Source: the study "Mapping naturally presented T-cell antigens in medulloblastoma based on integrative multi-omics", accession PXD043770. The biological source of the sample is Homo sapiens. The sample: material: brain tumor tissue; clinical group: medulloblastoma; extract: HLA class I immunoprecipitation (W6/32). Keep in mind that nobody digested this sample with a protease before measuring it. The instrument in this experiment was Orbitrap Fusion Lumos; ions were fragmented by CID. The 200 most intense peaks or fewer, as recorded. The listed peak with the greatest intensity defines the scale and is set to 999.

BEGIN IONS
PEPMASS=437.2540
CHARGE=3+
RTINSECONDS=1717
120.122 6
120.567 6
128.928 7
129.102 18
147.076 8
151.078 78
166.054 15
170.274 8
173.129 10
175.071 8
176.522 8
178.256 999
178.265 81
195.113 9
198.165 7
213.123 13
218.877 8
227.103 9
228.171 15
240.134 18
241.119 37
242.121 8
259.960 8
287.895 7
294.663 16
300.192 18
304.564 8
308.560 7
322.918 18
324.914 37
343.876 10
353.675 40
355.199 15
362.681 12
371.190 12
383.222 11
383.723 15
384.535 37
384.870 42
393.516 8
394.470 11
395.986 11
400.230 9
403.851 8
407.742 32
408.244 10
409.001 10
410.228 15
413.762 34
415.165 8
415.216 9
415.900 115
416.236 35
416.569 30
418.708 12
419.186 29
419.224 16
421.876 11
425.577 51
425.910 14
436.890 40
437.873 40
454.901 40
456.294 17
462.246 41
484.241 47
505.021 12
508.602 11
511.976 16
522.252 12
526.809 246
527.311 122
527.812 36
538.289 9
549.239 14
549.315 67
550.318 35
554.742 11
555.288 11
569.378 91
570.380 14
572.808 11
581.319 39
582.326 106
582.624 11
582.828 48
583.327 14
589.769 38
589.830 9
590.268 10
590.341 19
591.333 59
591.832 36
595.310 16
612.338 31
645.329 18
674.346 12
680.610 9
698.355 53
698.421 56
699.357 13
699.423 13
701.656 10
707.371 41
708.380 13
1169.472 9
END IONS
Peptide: KEPEKEIRPAL (99%)
Mods: none | Monoisotopic mass: 1308.7402 Da | Share of listed intensity explained: 31% | Taxon: Homo sapiens | Neutral mass: 1308.740 Da | Stretches of unproven order: P9-A10
Fragment matches: [(526.81, "y9++"), (527.31, "y9++ isotope"), (582.33, "y10-H2O++"), (569.38, "y5+"), (591.33, "y10++"), (698.42, "y6+"), (582.83, "y10-H2O++ isotope"), (484.24, "b4+"), (581.32, "b10-NH3++"), (241.12, "b2-NH3+"), (527.81, "y9++ 2nd isotope"), (591.83, "y10++ isotope"), (413.76, "y7++"), (612.34, "b5+"), (240.13, "b2-H2O+"), (300.19, "y3+"), (456.29, "y4+"), (419.22, "b7-NH3++"), (595.31, "b5-NH3+"), (355.20, "b3+"), (583.33, "y10-H2O++ 2nd isotope"), (570.38, "y5+ isotope"), (699.42, "y6+ isotope"), (371.19, "b6++"), (362.68, "b6-NH3++"), (589.83, "b10++"), (242.12, "b2-NH3+ isotope")]